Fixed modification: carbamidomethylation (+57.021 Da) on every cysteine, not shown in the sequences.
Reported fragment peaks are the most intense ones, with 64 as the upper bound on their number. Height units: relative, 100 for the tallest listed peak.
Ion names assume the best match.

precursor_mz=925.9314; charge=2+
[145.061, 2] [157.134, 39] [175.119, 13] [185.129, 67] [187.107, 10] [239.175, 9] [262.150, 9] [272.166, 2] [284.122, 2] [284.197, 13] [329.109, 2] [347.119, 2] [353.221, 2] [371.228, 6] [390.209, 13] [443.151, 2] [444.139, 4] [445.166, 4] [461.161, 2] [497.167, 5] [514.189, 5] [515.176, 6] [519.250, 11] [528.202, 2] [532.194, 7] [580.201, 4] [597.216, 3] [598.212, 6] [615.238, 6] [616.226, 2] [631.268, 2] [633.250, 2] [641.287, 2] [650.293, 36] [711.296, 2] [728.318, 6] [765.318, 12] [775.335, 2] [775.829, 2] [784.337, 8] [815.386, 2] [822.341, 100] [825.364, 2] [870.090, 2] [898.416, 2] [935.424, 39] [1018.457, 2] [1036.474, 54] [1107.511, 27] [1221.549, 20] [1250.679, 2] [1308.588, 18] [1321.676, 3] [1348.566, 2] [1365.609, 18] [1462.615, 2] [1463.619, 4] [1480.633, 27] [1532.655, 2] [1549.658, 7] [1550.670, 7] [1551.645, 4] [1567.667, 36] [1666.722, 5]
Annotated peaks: 175.119 y1 | 262.150 y2 | 390.209 y3 | 519.250 y4 | 650.293 y5 | 765.318 y6 | 822.341 y7 | 935.424 y8 | 1036.474 y9 | 1107.511 y10 | 1221.549 y11 | 1308.588 y12 | 1365.609 y13 | 1480.633 y14 | 1567.667 y15 | 784.337 y15 2+ | 1666.722 y16 | 185.129 b2 | 284.197 b3 | 371.228 b4 | 815.386 b9 | 1018.457 y9-H2O | 1348.566 y13-NH3 | 1462.615 y14-H2O | 1463.619 y14-NH3 | 1549.658 y15-H2O | 775.335 y15-H2O 2+ | 775.829 y15-NH3 2+ | 825.364 y16-NH3 2+ | 353.221 b4-H2O | 157.134 a2 | 145.061 internal GS | 187.107 internal VS | 347.119 internal SN[Deamidated]GS | 1550.670 y15-H2O isotope
Peptide call: ALVSN[Deamidated]GSNATIGDMEQSR
Confidence: firm
Mods: deamidation on N5
Mass error: +0.3 ppm
Species: Frankia alni
Stretches of unproven order: A1-L2

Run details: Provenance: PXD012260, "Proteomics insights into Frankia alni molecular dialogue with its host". The sample was obtained from Frankia alni ACN14a. The sample: strain: ACN14a. Peptides were produced with trypsin as the protease. Which instrument? Q Exactive.